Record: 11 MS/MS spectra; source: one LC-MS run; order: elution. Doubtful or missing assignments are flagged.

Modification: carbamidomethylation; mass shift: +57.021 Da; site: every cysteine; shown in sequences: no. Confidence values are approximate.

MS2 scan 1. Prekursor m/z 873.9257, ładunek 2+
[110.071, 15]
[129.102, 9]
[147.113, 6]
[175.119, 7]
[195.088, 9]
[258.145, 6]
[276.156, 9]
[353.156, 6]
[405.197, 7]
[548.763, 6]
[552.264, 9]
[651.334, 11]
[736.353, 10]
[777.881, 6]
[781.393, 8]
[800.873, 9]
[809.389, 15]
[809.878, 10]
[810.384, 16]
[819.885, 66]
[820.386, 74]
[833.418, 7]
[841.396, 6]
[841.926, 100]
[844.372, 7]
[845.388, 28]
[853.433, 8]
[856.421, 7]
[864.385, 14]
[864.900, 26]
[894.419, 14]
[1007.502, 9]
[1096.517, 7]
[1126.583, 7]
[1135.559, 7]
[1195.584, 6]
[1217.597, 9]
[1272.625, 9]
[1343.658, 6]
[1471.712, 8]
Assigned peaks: 841.93: precursor-CH4SO^2+ | 810.38: y14^2+ isotope | 110.07: Imm-H | 894.42: y8 | 651.33: y5 | 809.88: y14^2+ | 736.35: b13^2+ | 1272.63: y11 | 129.10: y1-H2O | 552.26: y4 | 1007.50: y9 | 800.87: b14^2+ | 276.16: y2 | 853.43: b7 | 1135.56: y10 | 1096.52: b10 | 405.20: y3 | 777.88: y14-CH4SO^2+ | 1343.66: y12 | 1195.58: b11 | 147.11: y1 | 548.76: b10^2+ | 258.15: y2-H2O
Candidates, best first: {"KM(+15.99)QAHQIGADVFEEK": "confident"}
Error: -2.2 ppm
Intensity explained: 49%

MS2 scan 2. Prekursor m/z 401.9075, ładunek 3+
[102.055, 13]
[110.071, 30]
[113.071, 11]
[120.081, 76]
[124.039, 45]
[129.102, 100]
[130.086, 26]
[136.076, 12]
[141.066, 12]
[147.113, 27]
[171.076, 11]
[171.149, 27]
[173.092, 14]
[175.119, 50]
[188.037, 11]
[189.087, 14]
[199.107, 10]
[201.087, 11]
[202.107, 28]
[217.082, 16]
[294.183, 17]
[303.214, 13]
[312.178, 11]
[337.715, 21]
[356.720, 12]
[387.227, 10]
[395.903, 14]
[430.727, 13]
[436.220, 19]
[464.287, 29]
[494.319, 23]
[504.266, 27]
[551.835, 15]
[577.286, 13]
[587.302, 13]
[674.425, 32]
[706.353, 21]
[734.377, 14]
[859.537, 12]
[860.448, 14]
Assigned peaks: 129.10: y1-H2O | 120.08: Imm-F | 674.43: y6 | 464.29: y4 | 147.11: y1 | 130.09: y1-NH3 | 494.32: y9^2+ | 337.72: y6^2+ | 294.18: y2 | 217.08: b2 | 551.84: y10^2+ | 173.09: b3^2+ | 189.09: a2 | 395.90: precursor-H2O^3+ | 859.54: y8
Candidates, best first: {"TDKGKPLGLFK": "confident"}
Error: -1.4 ppm
Intensity explained: 49%

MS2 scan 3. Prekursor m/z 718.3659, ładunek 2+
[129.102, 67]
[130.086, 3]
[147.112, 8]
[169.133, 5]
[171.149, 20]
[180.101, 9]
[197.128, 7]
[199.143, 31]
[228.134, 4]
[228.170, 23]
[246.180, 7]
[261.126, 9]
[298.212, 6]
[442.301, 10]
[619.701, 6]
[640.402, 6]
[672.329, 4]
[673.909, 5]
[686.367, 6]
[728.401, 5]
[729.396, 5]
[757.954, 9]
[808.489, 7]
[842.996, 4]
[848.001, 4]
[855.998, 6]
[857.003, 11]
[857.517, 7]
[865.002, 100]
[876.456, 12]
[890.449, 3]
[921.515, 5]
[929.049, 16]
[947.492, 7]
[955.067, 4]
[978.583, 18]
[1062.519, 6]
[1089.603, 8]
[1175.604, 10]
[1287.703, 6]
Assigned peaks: 129.10: y1-H2O | 876.46: y7 | 1175.60: y10 | 261.13: b2 | 147.11: y1 | 947.49: y8 | 197.13: b2-CH4SO | 686.37: precursor-CH4SO^2+ | 1062.52: y9 | 130.09: y1-NH3
Candidates, best first: {"IM(+15.99)LDAPYTRPDK": "fairly confident"}
Error: -0.3 ppm
Intensity explained: 28%

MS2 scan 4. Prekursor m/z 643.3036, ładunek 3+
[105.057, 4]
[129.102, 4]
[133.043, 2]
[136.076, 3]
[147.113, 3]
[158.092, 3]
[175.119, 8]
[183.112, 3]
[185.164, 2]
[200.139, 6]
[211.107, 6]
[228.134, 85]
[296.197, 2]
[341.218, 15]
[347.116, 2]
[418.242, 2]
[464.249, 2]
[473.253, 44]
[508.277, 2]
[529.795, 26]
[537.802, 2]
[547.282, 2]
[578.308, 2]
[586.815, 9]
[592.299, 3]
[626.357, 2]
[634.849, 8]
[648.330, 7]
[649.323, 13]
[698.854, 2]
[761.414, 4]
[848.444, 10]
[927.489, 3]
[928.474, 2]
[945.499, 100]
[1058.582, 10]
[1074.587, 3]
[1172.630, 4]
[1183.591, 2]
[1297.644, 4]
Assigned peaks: 649.32: y13^2+ | 200.14: y2-H2O | 129.10: y1-H2O | 1297.64: y13 | 158.09: a2 | 927.49: y9 | 147.11: y1 | 698.85: y14^2+ | 133.04: Imm-C(cam) | 464.25: y9^2+
Candidates, best first: {"NACWVPGTDHASIATEAK": "tentative"}
Another precursor seems to contribute: INLPSLTEKDR, charge 2, m/z 643.36; its peaks: 175.12: y1 | 228.13: b2 | 341.22: b3 | 418.24: y3 | 547.28: y4 | 648.33: y5 | 761.41: y6 | 848.44: y7 | 945.50: y8 | 1058.58: y9 | 1172.63: y10

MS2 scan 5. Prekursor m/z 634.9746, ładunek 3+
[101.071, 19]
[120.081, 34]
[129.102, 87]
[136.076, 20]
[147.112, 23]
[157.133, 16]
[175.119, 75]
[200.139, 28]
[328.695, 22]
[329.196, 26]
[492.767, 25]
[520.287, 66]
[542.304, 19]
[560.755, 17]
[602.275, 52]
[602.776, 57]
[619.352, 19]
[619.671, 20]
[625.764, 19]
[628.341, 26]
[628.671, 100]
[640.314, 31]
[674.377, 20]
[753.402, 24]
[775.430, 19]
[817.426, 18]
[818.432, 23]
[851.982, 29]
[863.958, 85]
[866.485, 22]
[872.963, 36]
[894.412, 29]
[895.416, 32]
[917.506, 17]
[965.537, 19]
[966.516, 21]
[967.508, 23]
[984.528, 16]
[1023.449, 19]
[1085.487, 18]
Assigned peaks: 175.12: y1 | 895.42: y15^2+ | 640.31: y5 | 753.40: y6 | 866.49: y7 | 136.08: Imm-Y | 101.07: Imm-Q
Candidates, best first: {"ISCNYQDGVLIAEQHR": "fairly confident"}
Error: -1.8 ppm
Intensity explained: 18%

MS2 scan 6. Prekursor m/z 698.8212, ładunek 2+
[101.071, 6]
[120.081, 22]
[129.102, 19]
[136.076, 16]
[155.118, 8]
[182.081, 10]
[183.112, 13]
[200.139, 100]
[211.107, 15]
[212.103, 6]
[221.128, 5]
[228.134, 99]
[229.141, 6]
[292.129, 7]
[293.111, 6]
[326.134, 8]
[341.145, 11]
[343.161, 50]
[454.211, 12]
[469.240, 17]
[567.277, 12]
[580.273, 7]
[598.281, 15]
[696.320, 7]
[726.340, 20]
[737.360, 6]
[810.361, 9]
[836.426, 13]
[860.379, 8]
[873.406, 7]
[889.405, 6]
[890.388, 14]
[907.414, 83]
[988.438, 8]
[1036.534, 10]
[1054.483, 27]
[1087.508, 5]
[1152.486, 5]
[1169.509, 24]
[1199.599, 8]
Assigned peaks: 200.14: a2 | 228.13: b2 | 907.41: y7 | 343.16: b3 | 1054.48: y8 | 1169.51: y9 | 120.08: Imm-F | 726.34: internal PNEKEQ | 469.24: internal PNEK | 136.08: Imm-Y | 211.11: b2-NH3 | 598.28: internal PNEKE | 890.39: y7-NH3 | 567.28: y4 | 454.21: y7^2+ | 341.15: internal PNE | 182.08: y1 | 810.36: y6 | 326.13: b3-NH3 | 292.13: y2-H2O | 696.32: y5 | 293.11: y2-NH3 | 889.41: y7-H2O | 212.10: internal PN | 101.07: Imm-Q | 1087.51: b9 | 1152.49: y9-NH3
Candidates, best first: {"NLDFPNEKEQY": "confident"}
Error: -2.0 ppm
Intensity explained: 84%
Source protein: 3-methyl-2-oxobutanoate hydroxymethyltransferase (panB, A0A6N2U994)

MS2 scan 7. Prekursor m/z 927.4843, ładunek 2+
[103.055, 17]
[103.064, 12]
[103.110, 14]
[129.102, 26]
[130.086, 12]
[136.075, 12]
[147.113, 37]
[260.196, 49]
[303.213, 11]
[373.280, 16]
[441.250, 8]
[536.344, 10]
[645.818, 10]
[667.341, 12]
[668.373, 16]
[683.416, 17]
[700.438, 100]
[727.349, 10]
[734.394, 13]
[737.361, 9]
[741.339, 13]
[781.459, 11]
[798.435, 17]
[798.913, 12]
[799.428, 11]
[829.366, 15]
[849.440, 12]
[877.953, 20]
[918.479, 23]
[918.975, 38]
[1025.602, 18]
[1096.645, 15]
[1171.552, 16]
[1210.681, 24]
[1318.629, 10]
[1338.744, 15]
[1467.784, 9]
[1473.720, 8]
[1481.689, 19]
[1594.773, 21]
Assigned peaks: 260.20: y2 | 918.98: precursor-NH3^2+ | 147.11: y1 | 129.10: a2 | 1210.68: y10 | 918.48: precursor-H2O^2+ | 1594.77: b14 | 877.95: y15^2+ | 1481.69: b13 | 1025.60: y8 | 798.44: y6 | 683.42: y5 | 373.28: y3 | 1171.55: b11 | 1096.65: y9 | 829.37: b8 | 1338.74: y11 | 734.39: y12^2+ | 130.09: y1-NH3 | 798.91: y13^2+ | 849.44: y14^2+ | 136.08: Imm-Y | 1318.63: b12 | 536.34: y4 | 1467.78: y12
Candidates, best first: {"VGTEEQNAVKDFYIIK": "confident"}
Error: -1.6 ppm
Intensity explained: 65%

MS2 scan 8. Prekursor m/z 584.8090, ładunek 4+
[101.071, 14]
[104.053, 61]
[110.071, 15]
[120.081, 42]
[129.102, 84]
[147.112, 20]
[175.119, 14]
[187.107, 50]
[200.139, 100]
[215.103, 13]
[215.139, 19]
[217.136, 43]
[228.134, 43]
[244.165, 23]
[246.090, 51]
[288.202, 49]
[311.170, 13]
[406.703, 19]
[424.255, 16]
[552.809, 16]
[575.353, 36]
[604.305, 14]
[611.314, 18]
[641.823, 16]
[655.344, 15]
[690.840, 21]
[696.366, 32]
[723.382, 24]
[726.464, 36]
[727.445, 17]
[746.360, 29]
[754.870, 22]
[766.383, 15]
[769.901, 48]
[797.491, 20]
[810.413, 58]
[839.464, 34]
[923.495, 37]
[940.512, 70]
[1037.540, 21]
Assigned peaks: 288.20: y2 | 406.70: y7^2+ | 641.82: y11^2+ | 110.07: Imm-H | 175.12: y1 | 604.31: y5 | 101.07: Imm-Q
Candidates, best first: {"NKQDVLDIKEILDAHNSDIR": "fairly confident"}
Error: -2.7 ppm
Intensity explained: 11%
Another precursor seems to contribute: MNISYNWLK, charge 2, m/z 584.80; its peaks: 147.11: y1 | 246.09: b2 | 723.38: y5 | 810.41: y6 | 923.50: y7 | 1037.54: y8

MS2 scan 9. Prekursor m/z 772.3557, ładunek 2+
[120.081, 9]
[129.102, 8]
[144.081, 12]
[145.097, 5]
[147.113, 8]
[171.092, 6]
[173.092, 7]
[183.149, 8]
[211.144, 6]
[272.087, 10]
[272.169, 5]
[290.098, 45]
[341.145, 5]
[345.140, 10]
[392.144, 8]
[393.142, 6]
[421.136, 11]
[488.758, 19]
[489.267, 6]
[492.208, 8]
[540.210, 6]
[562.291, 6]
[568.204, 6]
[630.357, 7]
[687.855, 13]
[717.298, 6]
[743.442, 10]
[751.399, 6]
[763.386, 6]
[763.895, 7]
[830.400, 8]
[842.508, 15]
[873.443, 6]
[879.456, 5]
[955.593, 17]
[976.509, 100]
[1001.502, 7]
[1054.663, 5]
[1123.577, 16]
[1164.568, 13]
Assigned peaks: 976.51: y9 | 290.10: b3 | 488.76: y9^2+ | 1123.58: y10 | 421.14: b4 | 272.09: b3-H2O | 120.08: Imm-F | 147.11: y1 | 129.10: y1-H2O | 562.29: y10^2+ | 568.20: b5 | 540.21: a5 | 393.14: a4 | 751.40: y7 | 341.15: internal PQD | 879.46: y8
Candidates, best first: {"SSDMFPQDSAFAIK": "fairly confident"}
Error: -3.6 ppm
Intensity explained: 57%
Another precursor seems to contribute: TANSDVIVITSGIPR, charge 2, m/z 771.93; its peaks: 173.09: b2 | 272.17: y2 | 630.36: y6 | 743.44: y7 | 842.51: y8 | 955.59: y9 | 1054.66: y10

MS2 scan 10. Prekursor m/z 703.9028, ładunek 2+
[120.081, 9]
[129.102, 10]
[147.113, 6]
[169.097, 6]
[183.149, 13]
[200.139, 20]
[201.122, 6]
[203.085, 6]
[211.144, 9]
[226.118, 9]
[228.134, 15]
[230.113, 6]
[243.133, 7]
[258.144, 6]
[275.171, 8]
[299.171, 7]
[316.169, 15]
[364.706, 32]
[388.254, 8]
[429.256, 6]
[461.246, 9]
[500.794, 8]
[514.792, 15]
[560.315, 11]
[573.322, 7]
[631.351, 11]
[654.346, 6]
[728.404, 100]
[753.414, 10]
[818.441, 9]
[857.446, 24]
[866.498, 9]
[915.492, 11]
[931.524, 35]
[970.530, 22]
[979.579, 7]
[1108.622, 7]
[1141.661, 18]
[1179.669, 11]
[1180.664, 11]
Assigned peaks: 200.14: a2 | 228.13: b2 | 1179.67: y11 | 1180.66: y11 isotope | 753.41: y7 | 129.10: y1-H2O | 866.50: y8 | 979.58: y9 | 1108.62: y10 | 299.17: b3 | 654.35: y6 | 147.11: y1
Candidates, best first: {"NLAELIVSTVGYK": "fairly confident"}
Error: +6.7 ppm
Intensity explained: 22%
Source protein: GDP-L-fucose synthase (fcl, A0A6N2RPF8)

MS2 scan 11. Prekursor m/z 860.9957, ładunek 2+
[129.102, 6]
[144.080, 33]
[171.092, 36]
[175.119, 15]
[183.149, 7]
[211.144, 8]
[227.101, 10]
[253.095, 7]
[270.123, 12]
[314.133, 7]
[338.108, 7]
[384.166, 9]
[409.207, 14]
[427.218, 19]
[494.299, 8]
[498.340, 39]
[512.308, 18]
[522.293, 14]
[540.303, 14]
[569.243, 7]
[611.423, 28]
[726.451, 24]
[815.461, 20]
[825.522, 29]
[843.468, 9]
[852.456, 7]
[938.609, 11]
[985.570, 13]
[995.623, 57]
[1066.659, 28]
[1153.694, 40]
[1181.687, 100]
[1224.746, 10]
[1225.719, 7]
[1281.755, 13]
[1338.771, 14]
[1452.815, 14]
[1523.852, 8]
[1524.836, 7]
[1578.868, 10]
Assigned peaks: 1181.69: y11 | 815.46: y7 | 427.22: b4 | 512.31: a5 | 175.12: y1 | 409.21: b4-H2O | 522.29: b5-H2O | 540.30: b5 | 985.57: y9 | 211.14: b2 | 314.13: internal PES | 183.15: a2
Candidates, best first: {"LPESLPVGLPSTLLER": "fairly confident"}
Error: -0.1 ppm
Intensity explained: 34%

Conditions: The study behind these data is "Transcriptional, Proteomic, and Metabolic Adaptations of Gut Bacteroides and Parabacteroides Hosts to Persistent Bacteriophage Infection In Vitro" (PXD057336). The study asks how gut Bacteroides and Parabacteroides hosts adapt to persistent phage infection (crAss-like and other phages), allowing phage and host to coexist. Four phage-host pairs were serially co-cultured with phage, or without phage as controls, for 5 days in FAB medium, with 4 biological replicates each. Cell pellets and culture supernatants were collected at mid-log phase on day 5 for proteomics. The protein sample was treated with trypsin for digestion. Note that the data were acquired on Orbitrap Exploris 480 with HCD fragmentation.